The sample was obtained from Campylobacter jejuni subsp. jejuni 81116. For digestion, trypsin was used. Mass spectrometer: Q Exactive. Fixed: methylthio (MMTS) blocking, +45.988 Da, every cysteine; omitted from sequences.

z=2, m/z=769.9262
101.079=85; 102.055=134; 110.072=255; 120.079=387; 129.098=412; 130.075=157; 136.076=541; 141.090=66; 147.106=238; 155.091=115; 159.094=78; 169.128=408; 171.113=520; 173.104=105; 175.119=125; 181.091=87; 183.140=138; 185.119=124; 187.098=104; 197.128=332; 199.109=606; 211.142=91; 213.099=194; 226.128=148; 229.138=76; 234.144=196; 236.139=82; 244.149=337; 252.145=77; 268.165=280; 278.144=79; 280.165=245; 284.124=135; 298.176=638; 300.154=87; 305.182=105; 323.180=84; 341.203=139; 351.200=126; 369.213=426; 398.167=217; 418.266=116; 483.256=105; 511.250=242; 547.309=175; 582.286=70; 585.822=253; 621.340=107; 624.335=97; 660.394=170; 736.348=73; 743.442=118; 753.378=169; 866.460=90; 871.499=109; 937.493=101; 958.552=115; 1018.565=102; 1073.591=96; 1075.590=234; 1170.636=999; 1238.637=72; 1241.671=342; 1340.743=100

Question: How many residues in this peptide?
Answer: The peptide has 15 residues.

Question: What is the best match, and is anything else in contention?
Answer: TPVAPDANIIELASK
Match confidence: 0.99

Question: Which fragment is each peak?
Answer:
102.055  imm. E
171.113  a2
197.128  internal-PV
199.109  b2
234.144  y2
268.165  internal-PVA
280.165  b3-H2O
284.124  internal-APD
298.176  b3
305.182  y3
351.200  b4-H2O
369.213  b4
398.167  internal-PDAN
418.266  y4
511.250  internal-PDANI
547.309  y5
585.822  y11++
621.340  y12++
624.335  internal-PDANII
660.394  y6
958.552  y9
1073.591  y10
1170.636  y11
1241.671  y12
1340.743  y13

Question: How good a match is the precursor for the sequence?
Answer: The theoretical m/z is 769.9249, which gives an error of +1.7 ppm.

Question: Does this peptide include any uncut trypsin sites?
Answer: Count: 0.

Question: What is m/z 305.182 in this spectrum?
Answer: Ion: y3. m/z: 305.182. Corresponds to the last 3 residues (ASK), charge 1+.